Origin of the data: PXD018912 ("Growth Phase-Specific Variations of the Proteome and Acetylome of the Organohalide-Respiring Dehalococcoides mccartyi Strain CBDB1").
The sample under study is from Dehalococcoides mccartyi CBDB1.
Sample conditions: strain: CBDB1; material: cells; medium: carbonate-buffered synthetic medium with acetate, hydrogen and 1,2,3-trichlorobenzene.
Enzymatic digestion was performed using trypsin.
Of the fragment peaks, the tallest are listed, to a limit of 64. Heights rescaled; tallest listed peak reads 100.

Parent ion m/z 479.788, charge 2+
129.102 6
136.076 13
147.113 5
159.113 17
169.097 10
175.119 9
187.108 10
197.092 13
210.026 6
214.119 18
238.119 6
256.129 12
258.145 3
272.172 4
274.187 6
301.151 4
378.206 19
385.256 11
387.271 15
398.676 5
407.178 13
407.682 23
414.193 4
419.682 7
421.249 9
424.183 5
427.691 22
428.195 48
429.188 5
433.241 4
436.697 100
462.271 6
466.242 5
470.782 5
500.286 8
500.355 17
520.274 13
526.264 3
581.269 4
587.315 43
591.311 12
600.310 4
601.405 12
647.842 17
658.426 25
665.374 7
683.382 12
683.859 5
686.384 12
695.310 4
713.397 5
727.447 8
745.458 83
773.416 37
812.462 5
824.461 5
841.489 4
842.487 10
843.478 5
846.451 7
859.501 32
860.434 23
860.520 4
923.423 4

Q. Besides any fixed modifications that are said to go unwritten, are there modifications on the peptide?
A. No, there is none to report.

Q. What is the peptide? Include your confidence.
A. VNSGTIIVR
Conf.: 99%

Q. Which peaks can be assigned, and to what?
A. {"175.119": "y1", "197.092": "b2-NH3", "214.119": "b2", "274.187": "y2", "301.151": "b3", "387.271": "y3", "421.249": "y8-H2O++", "470.782": "precursor-H2O++", "500.355": "y4", "601.405": "y5", "658.426": "y6", "727.447": "y7-H2O", "745.458": "y7", "841.489": "y8-H2O", "859.501": "y8"}

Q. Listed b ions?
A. b2 and b3.